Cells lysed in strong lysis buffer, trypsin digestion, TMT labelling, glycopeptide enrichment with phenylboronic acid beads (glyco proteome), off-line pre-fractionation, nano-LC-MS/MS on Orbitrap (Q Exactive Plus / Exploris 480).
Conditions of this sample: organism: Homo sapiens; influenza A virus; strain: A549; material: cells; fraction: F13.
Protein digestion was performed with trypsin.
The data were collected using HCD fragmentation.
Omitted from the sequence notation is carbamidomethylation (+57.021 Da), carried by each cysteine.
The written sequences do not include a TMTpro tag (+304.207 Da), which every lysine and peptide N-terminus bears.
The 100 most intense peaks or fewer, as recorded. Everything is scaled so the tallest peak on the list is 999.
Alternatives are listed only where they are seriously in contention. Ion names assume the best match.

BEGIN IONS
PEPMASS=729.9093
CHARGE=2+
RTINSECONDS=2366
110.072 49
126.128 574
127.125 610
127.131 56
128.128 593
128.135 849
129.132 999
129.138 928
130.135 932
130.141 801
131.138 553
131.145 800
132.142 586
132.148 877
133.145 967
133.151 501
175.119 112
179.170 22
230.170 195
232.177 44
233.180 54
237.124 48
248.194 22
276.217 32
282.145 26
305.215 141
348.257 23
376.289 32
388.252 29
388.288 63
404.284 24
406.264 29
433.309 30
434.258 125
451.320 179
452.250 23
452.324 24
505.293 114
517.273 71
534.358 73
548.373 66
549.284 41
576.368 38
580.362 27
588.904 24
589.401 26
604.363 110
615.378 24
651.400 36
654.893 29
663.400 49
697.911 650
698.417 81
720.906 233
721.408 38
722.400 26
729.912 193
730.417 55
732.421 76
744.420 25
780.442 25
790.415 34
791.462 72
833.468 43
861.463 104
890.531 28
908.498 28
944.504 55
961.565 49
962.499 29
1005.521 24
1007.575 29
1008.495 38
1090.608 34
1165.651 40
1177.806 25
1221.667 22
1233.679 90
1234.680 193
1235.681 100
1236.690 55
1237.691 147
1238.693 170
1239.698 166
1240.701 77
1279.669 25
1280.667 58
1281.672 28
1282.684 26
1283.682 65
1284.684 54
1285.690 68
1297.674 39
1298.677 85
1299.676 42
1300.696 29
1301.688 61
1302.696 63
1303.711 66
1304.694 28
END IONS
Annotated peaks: 451.320 -> y1+ +K; 434.258 -> b1+ +E; 505.293 -> b2+ +A; 604.363 -> b3+ +V; 732.421 -> b4+ +Q; 861.463 -> b5+ +E; 1008.495 -> b6+ +M[Oxidation]; 433.309 -> y1-H2O+; 534.358 -> y2-CH4SO+; 663.400 -> y3-CH4SO+; 791.462 -> y4-CH4SO+; 890.531 -> y5-CH4SO+; 961.565 -> y6-CH4SO+; 944.504 -> b6-CH4SO+; 406.264 -> a1+; 576.368 -> a3+; 833.468 -> a5+; 697.911 -> prec-CH4SO++; 720.906 -> prec-H2O++; 729.912 -> prec++; 305.215 -> whole tag; 126.128 -> tag reporter; 127.125 -> tag reporter; 127.131 -> tag reporter; 128.128 -> tag reporter; 128.135 -> tag reporter; 129.132 -> tag reporter; 129.138 -> tag reporter; 130.135 -> tag reporter; 130.141 -> tag reporter; 131.138 -> tag reporter; 131.145 -> tag reporter; 132.142 -> tag reporter; 132.148 -> tag reporter; 133.145 -> tag reporter; 133.151 -> tag reporter; 452.324 -> y1+ isotope; 698.417 -> prec-CH4SO++ isotope; 721.408 -> prec-H2O++ isotope; 730.417 -> prec++ isotope
Leading candidate: EAVQEM[Oxidation]K
Est. probability: 0.99
Competing matches: -
PTMs: oxidation on M6
Monoisotopic mass: 1457.8045 Da
Mass error: -0.3 ppm
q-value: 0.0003
Neutral mass: 1457.804 Da